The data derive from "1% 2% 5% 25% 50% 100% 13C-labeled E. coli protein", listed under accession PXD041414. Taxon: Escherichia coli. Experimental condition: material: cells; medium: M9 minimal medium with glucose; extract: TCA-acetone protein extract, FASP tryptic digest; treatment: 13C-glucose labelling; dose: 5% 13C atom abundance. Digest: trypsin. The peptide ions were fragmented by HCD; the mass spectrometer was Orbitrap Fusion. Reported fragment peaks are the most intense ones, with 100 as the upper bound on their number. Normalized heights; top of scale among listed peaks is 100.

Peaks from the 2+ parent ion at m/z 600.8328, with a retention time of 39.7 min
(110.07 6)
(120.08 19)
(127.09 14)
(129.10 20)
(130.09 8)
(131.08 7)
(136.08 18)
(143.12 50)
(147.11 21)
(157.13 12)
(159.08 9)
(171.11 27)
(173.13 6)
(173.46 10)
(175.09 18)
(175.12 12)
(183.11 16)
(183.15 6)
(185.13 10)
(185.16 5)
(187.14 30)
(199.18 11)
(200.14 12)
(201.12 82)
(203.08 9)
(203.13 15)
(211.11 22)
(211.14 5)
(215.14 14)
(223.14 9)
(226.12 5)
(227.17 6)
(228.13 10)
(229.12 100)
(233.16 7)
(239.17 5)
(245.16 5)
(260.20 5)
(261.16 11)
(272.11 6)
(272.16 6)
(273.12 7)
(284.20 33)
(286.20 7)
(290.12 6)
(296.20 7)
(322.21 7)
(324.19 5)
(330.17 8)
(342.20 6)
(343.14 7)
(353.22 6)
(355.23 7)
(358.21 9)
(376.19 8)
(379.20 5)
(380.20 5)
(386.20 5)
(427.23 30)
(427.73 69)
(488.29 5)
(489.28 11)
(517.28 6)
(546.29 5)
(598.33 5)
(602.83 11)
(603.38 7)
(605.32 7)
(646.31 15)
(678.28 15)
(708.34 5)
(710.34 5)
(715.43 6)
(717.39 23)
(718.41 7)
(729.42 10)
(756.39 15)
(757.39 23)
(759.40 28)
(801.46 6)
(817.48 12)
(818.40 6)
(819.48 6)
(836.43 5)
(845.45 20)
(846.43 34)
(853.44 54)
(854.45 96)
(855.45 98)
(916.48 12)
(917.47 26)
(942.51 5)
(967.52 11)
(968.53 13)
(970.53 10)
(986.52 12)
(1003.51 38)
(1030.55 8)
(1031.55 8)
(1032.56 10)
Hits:
  GILASIEQQNK (prob. 0.99)
Modifications: none
Calculated mass: 1199.6510 Da
Precursor mass error: +0.0 ppm
Matched intensity: 20%
Cleavages seen: 8 of 10
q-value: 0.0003
Order not shown by the fragments: G1-I2
Peak assignments: y1-H2O (129.10), y1-NH3 (130.09), a2 (143.12), y1 (147.11), b2 (171.11), y2 (261.16), b3 (284.20), b4 (355.23), y6^2 (380.20), y4 (517.28), y5 (646.31), y6 (759.40), y7 (846.43), y8 (917.47), y9 (1030.55), y9 M+1 (1031.55), y9 M+2 (1032.56)